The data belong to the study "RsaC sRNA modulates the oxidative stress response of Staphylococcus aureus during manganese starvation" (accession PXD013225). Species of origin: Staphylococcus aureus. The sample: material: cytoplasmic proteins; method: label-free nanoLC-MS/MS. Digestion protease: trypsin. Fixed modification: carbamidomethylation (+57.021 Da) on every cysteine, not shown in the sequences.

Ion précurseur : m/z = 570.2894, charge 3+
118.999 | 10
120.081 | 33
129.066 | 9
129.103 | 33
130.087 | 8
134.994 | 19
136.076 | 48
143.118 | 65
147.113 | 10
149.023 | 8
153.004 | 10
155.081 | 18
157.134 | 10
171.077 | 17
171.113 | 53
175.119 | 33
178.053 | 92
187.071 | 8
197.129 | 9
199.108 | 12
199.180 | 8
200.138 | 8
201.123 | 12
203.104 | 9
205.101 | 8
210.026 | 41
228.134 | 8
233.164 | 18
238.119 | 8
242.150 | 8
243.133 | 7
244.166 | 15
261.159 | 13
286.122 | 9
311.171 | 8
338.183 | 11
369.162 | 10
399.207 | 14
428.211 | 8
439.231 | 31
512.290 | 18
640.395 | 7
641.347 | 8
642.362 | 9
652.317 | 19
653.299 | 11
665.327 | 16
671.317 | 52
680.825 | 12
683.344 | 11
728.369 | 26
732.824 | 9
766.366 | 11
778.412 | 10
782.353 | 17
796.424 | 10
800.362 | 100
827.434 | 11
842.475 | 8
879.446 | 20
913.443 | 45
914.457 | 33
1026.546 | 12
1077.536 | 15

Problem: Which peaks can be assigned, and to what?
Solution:
* 129.066 = int. AG
* 136.076 = imm Y
* 143.118 = a2
* 155.081 = int. GP
* 171.113 = b2
* 175.119 = y1
* 187.071 = int. GE
* 199.108 = int. PT
* 228.134 = int. VAG
* 242.150 = b3
* 243.133 = int. IE
* 338.183 = y2
* 428.211 = b5
* 439.231 = y3
* 653.299 = y5-H2O
* 665.327 = b8-H2O
* 671.317 = y5
* 683.344 = b8
* 778.412 = b9-H2O
* 782.353 = y6-H2O
* 796.424 = b9
* 800.362 = y6
* 913.443 = y7
* 1026.546 = y8

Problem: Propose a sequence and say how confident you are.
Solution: AVAGEGPTLIETMTYR
Assignment confidence: 99%

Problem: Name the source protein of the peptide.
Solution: Pyruvate dehydrogenase E1 component subunit alpha (pdhA, P60089), residues 254 to 269.

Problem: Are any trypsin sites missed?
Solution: Missed cleavages: none.

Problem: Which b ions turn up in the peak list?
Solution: b2, b3, b5, b8 and b9.

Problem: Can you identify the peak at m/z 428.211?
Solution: The peak at m/z 428.211 belongs to b5, i.e. the first 5 residues (AVAGE), charge 1+.